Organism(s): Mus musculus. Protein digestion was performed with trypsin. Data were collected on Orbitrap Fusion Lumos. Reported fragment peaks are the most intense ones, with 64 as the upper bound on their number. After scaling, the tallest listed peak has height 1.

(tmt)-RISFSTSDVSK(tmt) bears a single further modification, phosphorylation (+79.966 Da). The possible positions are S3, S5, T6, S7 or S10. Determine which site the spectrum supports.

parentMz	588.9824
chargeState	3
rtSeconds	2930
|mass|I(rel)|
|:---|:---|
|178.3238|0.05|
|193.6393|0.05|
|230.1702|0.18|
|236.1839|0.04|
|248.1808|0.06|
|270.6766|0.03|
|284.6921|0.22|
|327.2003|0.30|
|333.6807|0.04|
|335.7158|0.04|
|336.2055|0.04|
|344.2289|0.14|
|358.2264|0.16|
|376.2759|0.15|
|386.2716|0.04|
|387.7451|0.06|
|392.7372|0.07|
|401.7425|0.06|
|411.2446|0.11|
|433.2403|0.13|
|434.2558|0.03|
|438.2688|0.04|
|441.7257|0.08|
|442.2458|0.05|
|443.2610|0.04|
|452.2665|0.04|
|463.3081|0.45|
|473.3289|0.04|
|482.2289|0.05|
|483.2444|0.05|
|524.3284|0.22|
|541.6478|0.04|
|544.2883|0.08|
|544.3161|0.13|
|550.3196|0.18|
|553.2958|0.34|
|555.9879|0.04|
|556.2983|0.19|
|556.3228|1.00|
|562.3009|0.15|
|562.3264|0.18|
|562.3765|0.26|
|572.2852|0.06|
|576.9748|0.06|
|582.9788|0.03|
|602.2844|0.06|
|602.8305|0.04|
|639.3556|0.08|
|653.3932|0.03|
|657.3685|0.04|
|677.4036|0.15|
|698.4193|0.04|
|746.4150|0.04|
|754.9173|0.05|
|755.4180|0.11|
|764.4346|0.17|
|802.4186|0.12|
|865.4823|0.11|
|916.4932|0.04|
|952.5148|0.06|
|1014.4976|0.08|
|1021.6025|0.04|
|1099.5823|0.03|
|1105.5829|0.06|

The peptide is (tmt)-RIS(ph)FSTSDVSK(tmt); the site is S3. The modification must be on S3, not on S5, to fit b3²⁺ at 333.6807, y7 at 952.5148 and y8 at 1099.5823. Looking at b3²⁺ at 333.6807, y6 at 865.4823 and y7 at 952.5148, the match is with S3, not with T6. S3 accounts for y5 at 764.4346, y6 at 865.4823 and y7 at 952.5148, which S7 cannot do.

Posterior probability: 0.99
What each peak is: 193.6393 (b1²⁺), 230.1702 (cleaved tag), 284.6921 (b3-H3PO4²⁺), 333.6807 (b3²⁺), 358.2264 (b4-H3PO4²⁺), 376.2759 (y1), 386.2716 (b1), 401.7425 (b5-H3PO4²⁺), 441.7257 (b5-H2O²⁺), 452.2665 (b6-H3PO4²⁺), 463.3081 (y2), 553.2958 (b8-H3PO4²⁺), 556.3228 (precursor-H3PO4³⁺), 562.3765 (y3), 582.9788 (precursor-H2O³⁺), 602.2844 (b8²⁺), 602.8305 (b9-H3PO4²⁺), 677.4036 (y4), 764.4346 (y5), 865.4823 (y6), 952.5148 (y7), 1099.5823 (y8), 1105.5829 (b8-H3PO4)